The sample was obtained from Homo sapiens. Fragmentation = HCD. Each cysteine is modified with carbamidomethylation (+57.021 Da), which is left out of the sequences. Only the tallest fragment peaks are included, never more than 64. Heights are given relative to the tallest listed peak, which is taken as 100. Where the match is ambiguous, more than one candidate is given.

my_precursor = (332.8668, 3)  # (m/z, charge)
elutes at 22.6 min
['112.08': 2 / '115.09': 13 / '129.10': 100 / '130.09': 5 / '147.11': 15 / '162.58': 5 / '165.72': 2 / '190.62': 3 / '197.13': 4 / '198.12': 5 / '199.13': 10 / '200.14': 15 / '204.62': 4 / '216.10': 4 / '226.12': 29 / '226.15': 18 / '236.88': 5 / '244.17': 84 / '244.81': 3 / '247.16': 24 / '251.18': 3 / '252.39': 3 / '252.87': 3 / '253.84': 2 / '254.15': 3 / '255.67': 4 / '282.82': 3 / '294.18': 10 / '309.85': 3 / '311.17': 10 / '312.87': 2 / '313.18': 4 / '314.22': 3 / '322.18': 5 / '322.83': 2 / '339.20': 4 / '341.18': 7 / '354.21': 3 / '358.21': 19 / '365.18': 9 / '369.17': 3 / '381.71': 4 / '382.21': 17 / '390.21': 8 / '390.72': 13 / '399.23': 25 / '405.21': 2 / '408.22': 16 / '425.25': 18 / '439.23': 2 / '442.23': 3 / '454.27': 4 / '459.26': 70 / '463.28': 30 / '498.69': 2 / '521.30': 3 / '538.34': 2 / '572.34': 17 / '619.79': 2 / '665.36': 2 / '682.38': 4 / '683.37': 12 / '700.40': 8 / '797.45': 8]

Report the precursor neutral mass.
Applying (m/z − 1.00728) × 3 yields 995.579 Da.

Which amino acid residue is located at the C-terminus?
K, lysine.

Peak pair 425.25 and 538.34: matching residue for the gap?
The step is 113.09; leucine or isoleucine (L/I) has residue mass 113.08 and matches it.

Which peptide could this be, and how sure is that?
1. AKPQITNPK (confident)

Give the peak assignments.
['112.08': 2 unknown / '115.09': 13 unknown / '129.10': 100 y(1)-H2O / '130.09': 5 y(1)-NH3 / '147.11': 15 y(1) / '162.58': 5 unknown / '165.72': 2 unknown / '190.62': 3 unknown / '197.13': 4 unknown / '198.12': 5 int(PQ-CO) / '199.13': 10 unknown / '200.14': 15 b(2) / '204.62': 4 b(4)-NH3++ / '216.10': 4 int(TN) / '226.12': 29 int(PQ) / '226.15': 18 y(2)-H2O / '236.88': 5 unknown / '244.17': 84 y(2) / '244.81': 3 unknown / '247.16': 24 unknown / '251.18': 3 unknown / '252.39': 3 unknown / '252.87': 3 unknown / '253.84': 2 unknown / '254.15': 3 unknown / '255.67': 4 unknown / '282.82': 3 unknown / '294.18': 10 unknown / '309.85': 3 unknown / '311.17': 10 unknown / '312.87': 2 unknown / '313.18': 4 unknown / '314.22': 3 unknown / '322.18': 5 unknown / '322.83': 2 unknown / '339.20': 4 int(PQI) / '341.18': 7 y(3)-NH3 / '354.21': 3 unknown / '358.21': 19 y(3) / '365.18': 9 unknown / '369.17': 3 unknown / '381.71': 4 unknown / '382.21': 17 unknown / '390.21': 8 unknown / '390.72': 13 y(7)-NH3++ / '399.23': 25 y(7)++ / '405.21': 2 unknown / '408.22': 16 b(4)-NH3 / '425.25': 18 b(4) / '439.23': 2 unknown / '442.23': 3 unknown / '454.27': 4 y(8)-H2O++ / '459.26': 70 y(4) / '463.28': 30 y(8)++ / '498.69': 2 unknown / '521.30': 3 b(5)-NH3 / '538.34': 2 b(5) / '572.34': 17 y(5) / '619.79': 2 unknown / '665.36': 2 unknown / '682.38': 4 y(6)-H2O / '683.37': 12 y(6)-NH3 / '700.40': 8 y(6) / '797.45': 8 y(7)]

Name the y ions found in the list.
y1, y2, y3, y4, y5, y6, y7 and y8.

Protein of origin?
WW domain-binding protein 11 (WBP11, Q9Y2W2), residues 564 to 572.

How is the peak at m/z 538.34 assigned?
m/z: 538.34 | Ion: b(5) | Description: the first 5 residues (AKPQI), charge 1+